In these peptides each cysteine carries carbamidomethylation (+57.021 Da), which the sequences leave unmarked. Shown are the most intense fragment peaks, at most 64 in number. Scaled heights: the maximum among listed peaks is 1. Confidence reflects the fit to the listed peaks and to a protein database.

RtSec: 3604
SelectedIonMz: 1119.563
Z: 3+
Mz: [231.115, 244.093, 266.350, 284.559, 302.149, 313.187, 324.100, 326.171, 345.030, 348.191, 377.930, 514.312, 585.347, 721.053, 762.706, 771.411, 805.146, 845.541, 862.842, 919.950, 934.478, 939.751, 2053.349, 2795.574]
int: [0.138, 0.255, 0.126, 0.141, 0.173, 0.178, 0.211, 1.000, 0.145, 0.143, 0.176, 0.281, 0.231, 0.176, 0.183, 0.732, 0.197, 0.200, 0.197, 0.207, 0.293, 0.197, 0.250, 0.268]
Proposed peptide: GFPIDQLANNADYLEVCYILLYGEAPNRK
Probability: 0.60
Other possibilities: none close
Annotated peaks: 302.149 b3, 313.187 internal QLA, 326.171 internal PID, 514.312 y4, 585.347 y5, 771.411 b7, 934.478 y8

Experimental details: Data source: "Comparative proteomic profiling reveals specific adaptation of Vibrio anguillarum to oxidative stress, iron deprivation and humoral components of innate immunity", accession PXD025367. Species of origin: Vibrio anguillarum. Digested with trypsin. Run on Q Exactive, fragmented with HCD.